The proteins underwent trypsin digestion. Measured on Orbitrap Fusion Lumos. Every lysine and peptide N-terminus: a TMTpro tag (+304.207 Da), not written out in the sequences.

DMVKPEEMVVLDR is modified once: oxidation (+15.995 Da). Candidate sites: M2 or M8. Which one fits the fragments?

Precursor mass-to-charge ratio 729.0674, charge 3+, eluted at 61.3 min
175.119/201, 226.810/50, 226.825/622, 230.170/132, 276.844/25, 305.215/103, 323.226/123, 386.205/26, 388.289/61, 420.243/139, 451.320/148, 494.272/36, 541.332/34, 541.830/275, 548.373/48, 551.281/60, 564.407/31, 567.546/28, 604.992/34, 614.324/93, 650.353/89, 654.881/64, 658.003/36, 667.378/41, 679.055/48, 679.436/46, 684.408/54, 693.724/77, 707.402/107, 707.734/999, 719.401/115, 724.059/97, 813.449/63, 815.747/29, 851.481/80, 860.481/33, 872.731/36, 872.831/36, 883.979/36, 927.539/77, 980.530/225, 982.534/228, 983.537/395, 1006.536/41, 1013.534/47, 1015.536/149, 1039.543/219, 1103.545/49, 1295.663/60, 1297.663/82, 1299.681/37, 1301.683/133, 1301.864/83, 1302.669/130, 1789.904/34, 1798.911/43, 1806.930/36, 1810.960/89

b4^2 at 541.830, b3 at 650.353 and b7^2 at 719.401: consistent with M8, not with M2. The location is M8: DMVKPEEM(+15.99)VVLDR.

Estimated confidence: 99%
What each peak is: y1 at 175.119 | whole tag at 305.215 | y3-17 at 386.205 | b1 at 420.243 | b4^2 at 541.830 | b2 at 551.281 | b3 at 650.353 | b6^2 at 654.881 | y6-64 at 684.408 | parent-64^3 at 707.734 | b7^2 at 719.401 | y7-64 at 813.449 | y9-64 at 1039.543 | y9 at 1103.545